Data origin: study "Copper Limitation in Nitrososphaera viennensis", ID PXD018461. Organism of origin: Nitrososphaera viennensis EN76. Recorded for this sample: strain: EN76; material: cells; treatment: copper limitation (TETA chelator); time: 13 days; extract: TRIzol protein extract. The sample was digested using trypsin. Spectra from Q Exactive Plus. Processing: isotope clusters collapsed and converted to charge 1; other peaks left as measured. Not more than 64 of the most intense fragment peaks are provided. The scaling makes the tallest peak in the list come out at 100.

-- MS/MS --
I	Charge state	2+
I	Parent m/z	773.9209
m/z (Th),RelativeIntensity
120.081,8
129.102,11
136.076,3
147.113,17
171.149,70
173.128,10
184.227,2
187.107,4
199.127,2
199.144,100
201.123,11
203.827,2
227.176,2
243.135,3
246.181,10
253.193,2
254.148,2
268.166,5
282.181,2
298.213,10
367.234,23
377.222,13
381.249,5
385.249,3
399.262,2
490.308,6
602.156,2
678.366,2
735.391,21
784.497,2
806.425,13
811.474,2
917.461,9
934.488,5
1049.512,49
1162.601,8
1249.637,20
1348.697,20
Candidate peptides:
#1 VVVSIDQAGGMIMVK (confidence 0.99)
Mods: none | Mass error: +0.9 ppm | Share of listed intensity explained: 91% | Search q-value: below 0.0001 | Source protein: 1-(5-phosphoribosyl)-5-[(5-phosphoribosylamino)methylideneamino] imidazole-4-carboxamide isomerase (hisA, A0A060HU26) | Taxon: Nitrososphaera viennensis | Measured neutral mass: 1545.827 Da | Residues the ladder does not order: G10-M11
Peak identities: {"y1 +K": 147.113, "y2 +V": 246.181, "y3 +M": 377.222, "y4 +I": 490.308, "y6 +GM": 678.366, "y7 +G": 735.391, "y8 +A": 806.425, "y9 +Q": 934.488, "y10 +D": 1049.512, "y11 +I": 1162.601, "y12 +S": 1249.637, "y13 +V": 1348.697, "b2 +VV": 199.144, "b3 +V": 298.213, "b4 +S": 385.249, "y1-H2O": 129.102, "y9-NH3": 917.461, "b4-H2O": 367.234, "a2": 171.149, "int(SI-CO)": 173.128, "int(VS)": 187.107, "int(SI)": 201.123, "int(VVSI)": 399.262}